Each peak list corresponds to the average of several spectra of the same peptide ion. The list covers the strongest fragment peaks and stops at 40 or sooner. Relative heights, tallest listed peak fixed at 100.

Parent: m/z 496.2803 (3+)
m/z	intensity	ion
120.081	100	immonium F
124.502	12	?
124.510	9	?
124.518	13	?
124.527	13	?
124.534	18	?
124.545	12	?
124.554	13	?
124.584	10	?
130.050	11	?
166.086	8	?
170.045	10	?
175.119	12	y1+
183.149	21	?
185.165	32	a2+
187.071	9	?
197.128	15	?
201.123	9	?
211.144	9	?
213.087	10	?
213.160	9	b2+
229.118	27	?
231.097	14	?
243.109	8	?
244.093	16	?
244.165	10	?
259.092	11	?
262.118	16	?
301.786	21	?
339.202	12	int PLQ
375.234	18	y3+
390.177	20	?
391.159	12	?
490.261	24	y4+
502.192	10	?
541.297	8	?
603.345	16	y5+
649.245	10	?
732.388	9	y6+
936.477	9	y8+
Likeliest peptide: LVPLQGFELDSLR
Confidence: 99%
Other contenders: none close
Modifications: none
Theoretical neutral mass: 1485.8191 Da
Explained intensity: 38%
Bond coverage: 7 of 12
From protein: Mlc titration factor A (mtfA, P76346)
Protein positions: 52-64
Organism: Escherichia coli

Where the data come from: The material is from Escherichia coli. Fragment ions were generated by HCD.